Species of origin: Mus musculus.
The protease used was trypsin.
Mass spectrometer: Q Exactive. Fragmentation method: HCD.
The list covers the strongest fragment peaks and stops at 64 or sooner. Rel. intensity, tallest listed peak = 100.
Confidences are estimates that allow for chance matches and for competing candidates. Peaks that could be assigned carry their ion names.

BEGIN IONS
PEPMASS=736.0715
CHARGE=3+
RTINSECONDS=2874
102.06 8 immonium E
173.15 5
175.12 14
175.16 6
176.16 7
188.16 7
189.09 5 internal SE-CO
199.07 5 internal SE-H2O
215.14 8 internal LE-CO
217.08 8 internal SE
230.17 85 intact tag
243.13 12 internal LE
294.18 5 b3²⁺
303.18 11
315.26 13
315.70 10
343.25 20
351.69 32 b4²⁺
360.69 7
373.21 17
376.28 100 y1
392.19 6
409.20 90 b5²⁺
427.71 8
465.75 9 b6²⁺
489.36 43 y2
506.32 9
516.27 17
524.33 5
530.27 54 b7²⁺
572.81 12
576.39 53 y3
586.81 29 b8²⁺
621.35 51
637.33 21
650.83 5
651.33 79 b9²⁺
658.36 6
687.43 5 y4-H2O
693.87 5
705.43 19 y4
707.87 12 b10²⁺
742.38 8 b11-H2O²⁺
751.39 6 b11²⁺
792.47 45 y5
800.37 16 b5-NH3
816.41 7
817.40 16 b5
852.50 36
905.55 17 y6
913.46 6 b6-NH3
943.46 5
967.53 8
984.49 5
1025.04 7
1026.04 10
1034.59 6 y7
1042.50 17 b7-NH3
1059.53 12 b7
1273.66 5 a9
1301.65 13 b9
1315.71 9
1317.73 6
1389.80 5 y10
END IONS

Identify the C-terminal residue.
That is lysine (K).

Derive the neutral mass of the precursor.
The neutral mass is 2205.193 Da, from (m/z − 1.00728) × 3.

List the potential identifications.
{"[TMT6plex]-SNRDDLELELSESLK[TMT6plex]": "99%"}

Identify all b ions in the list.
b3, b4, b5, b6, b7, b8, b9, b10 and b11.